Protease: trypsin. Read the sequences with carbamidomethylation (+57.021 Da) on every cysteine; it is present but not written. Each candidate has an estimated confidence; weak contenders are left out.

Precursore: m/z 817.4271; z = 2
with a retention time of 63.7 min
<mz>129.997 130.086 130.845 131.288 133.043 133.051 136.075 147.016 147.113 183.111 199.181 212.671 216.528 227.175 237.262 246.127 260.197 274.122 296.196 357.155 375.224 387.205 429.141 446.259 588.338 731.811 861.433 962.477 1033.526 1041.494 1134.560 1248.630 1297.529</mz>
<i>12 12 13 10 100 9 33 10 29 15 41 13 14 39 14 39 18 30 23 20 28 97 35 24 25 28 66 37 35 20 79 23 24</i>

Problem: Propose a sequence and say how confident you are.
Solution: LICITATGTDNVDIK (0.99)

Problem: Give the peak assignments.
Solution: 130.09: y1-NH3, 133.04: immonium C(cam), 147.11: y1, 199.18: a2, 227.18: b2, 246.13: internal IC-CO, 260.20: y2, 274.12: internal IC, 375.22: y3, 387.21: b3, 588.34: y5, 861.43: y8, 962.48: y9, 1033.53: y10, 1134.56: y11

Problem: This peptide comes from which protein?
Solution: Hydroxyacid dehydrogenase (B0X56_06060, A0ABD6QWB8, Helicobacter pylori), residues 70 to 84; the same sequence is also encoded elsewhere (other genes: 36).

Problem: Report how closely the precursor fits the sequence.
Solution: The theoretical m/z is 817.4269, which gives an error of +0.2 ppm.

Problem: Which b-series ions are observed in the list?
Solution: b2 and b3.